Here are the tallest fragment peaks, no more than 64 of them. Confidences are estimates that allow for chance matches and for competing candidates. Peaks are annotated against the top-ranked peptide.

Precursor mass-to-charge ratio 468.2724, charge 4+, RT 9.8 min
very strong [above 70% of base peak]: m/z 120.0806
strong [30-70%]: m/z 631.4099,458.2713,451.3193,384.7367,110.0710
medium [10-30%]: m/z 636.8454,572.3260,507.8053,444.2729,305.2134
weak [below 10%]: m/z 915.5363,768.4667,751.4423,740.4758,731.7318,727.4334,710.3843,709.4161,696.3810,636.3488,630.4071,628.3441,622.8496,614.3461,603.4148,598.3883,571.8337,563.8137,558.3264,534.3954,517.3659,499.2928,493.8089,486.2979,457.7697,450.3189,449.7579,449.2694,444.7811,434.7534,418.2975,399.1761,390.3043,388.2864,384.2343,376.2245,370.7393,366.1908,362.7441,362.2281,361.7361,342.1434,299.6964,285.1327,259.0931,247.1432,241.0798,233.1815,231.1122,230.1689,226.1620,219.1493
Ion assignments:
451.32,y1
226.16,y1^2
598.39,y2
299.70,y2^2
727.43,y3
418.30,b1
517.37,b2
631.41,b3
768.47,b4
384.74,b4^2
915.54,b5
458.27,b5^2
507.81,b6^2
572.33,b7^2
636.85,b8^2
710.38,b9^2
709.42,y3-18
751.44,b4-17
376.22,b4-17^2
449.27,b5-18^2
449.76,b5-17^2
499.29,b6-17^2
563.81,b7-17^2
390.30,a1
603.41,a3
740.48,a4
219.15,FV-28 internal
241.08,EE-18 internal
247.14,FV internal
259.09,EE internal
285.13,HF internal
399.18,NHF internal
110.07,immonium H
120.08,immonium F
305.21,whole tag
Peptide: (tmtpro)-LVNHFVEEFK(tmtpro) (0.99)
Formula: C76[13C]14H138N16[15N]4O22; Calculated mass: 1869.0646 Da; Precursor error: -2.2 ppm; Protein's organism: Homo sapiens; Precursor neutral mass: 1869.060 Da; Order not fixed by the main ion series: none

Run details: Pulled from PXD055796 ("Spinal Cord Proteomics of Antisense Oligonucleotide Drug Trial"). The sample analysed here came from Homo sapiens. The sample: run type: fraction series; material: spinal cord tissue; extract: high-pH reversed-phase peptide fraction; fraction: 05. Enzyme: trypsin. MS2 spectra: HCD, acquired on Orbitrap Astral.